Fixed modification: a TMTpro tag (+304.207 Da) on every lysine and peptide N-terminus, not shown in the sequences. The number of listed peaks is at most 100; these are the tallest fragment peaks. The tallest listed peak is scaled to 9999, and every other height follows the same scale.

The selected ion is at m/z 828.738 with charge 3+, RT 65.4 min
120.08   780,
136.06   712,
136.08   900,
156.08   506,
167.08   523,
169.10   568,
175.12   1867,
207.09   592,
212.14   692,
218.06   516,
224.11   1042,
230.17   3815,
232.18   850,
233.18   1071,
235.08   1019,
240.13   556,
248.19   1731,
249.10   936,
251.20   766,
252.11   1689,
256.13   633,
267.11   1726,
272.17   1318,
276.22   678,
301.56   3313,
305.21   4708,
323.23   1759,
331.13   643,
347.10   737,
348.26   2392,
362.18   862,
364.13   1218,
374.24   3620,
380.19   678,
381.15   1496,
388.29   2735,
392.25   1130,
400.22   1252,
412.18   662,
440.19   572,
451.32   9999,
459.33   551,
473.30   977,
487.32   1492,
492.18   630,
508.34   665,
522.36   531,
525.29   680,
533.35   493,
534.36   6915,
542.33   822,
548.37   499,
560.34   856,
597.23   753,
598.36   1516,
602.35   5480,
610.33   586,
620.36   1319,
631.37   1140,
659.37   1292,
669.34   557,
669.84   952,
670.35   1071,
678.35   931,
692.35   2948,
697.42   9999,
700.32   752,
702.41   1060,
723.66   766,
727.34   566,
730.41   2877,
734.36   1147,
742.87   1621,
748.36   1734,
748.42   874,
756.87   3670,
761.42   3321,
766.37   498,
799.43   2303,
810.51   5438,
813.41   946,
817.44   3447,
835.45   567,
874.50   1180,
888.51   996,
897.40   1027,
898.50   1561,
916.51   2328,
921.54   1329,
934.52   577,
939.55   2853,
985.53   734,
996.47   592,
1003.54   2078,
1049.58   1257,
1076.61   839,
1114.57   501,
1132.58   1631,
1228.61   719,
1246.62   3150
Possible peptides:
* S[Phospho]LDGASVSENHEIYM[Oxidation]K | firm, 98%
PTMs: phosphorylation on S1 and oxidation on M15
Calculated mass: 2483.1901 Da
Cleavages seen: 7 of 15
Observed mass: 2483.192 Da
Ion assignments: 136.08 (immonium Y), 305.21 (whole tag), 331.13 (int. SEN), 362.18 (int. HEI-H2O), 380.19 (int. HEI), 381.15 (int. ENH), 451.32 (y1), 487.32 (b2-H3PO4), 534.36 (y2-CH4SO), 598.36 (y2), 602.35 (b3-H3PO4), 659.37 (b4-H3PO4), 692.35 (y8^2+), 697.42 (y3-CH4SO), 700.32 (b3), 730.41 (b5-H3PO4), 756.87 (b12-H3PO4^2+), 761.42 (y3), 810.51 (y4-CH4SO), 813.41 (b13-H3PO4^2+), 817.44 (b6-H3PO4), 874.50 (y4), 897.40 (b6-H2O), 916.51 (b7-H3PO4), 939.55 (y5-CH4SO), 985.53 (y5-H2O), 996.47 (b7-H2O), 1003.54 (y5), 1076.61 (y6-CH4SO), 1132.58 (b9-H3PO4), 1246.62 (b10-H3PO4)

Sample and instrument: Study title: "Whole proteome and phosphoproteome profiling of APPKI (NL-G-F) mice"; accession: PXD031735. Sample: Mus musculus. Digestion: trypsin. Fragmentation by HCD; spectra measured on Q Exactive HF.